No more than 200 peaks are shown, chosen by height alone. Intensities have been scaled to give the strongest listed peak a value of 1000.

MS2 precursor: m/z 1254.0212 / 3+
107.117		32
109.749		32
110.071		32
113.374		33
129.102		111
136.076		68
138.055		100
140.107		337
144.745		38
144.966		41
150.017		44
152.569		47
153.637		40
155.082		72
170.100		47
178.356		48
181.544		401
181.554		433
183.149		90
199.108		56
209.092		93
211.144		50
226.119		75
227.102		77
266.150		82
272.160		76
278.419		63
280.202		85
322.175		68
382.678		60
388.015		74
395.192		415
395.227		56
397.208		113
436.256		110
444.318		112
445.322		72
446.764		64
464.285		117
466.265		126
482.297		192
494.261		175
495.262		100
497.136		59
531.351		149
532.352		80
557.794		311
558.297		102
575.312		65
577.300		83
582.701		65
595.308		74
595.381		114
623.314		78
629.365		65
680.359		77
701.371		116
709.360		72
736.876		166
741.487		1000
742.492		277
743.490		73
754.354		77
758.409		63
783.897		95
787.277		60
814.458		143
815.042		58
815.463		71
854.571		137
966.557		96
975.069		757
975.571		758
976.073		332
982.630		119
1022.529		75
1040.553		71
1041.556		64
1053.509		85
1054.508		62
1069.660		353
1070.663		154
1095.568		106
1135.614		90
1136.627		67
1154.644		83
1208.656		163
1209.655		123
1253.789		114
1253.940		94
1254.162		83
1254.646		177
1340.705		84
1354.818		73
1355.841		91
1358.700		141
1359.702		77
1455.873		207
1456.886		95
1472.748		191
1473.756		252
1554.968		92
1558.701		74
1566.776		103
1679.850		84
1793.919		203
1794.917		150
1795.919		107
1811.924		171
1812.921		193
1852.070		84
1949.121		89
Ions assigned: 110.071 [immonium H], 129.102 [y1-H2O], 183.149 [internal-PL-CO], 199.108 [a2], 209.092 [b2-H2O], 211.144 [internal-PL], 227.102 [b2], 266.150 [internal-PPA], 272.160 [internal-K[Propionyl]S], 322.175 [b3-H2O], 395.192 [internal-PPAE], 397.208 [internal-PAEV], 436.256 [internal-PPIQ], 444.318 [y3], 445.322 [y3 isotope], 482.297 [internal-PLSK[Propionyl]], 494.261 [internal-PPAEV], 495.262 [internal-PPAEV isotope], 531.351 [y4], 532.352 [y4 isotope], 595.308 [internal-PPAEVT], 595.381 [internal-PLSK[Propionyl]I], 629.365 [b6-H2O], 701.371 [internal-PPIQQH], 741.487 [y6], 742.492 [y6 isotope], 743.490 [y6 2nd isotope], 758.409 [b7-NH3], 783.897 [b13-H2O++], 854.571 [y7], 966.557 [y17-NH3++], 975.069 [y17++], 975.571 [y17++ isotope], 976.073 [y17++ 2nd isotope], 982.630 [y8], 1040.553 [b9], 1041.556 [b9 isotope], 1069.660 [y9], 1070.663 [y9 isotope], 1354.818 [y11], 1455.873 [y12], 1456.886 [y12 isotope], 1566.776 [b13-H2O], 1793.919 [b15-H2O], 1794.917 [b15-H2O isotope], 1795.919 [b15-H2O 2nd isotope], 1811.924 [b15], 1812.921 [b15 isotope], 1852.070 [y16], 1949.121 [y17]
Best match: EPLPPIQQHIWNMLNPPAEVTTK[Propionyl]SQIPLSK[Propionyl]IK 40%; other 60%
Measured neutral mass: 3759.042 Da

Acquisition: Organisms in this study: Escherichia coli and Homo sapiens. Recorded for this sample: strain: A549; material: cells; treatment: 4% formaldehyde fixation; dose: 1 mM labeling reagent; time: 30 min labeling; medium: Ham's F-12K with 10% FBS. The sample was digested using trypsin. Instrument: Orbitrap Eclipse, HCD.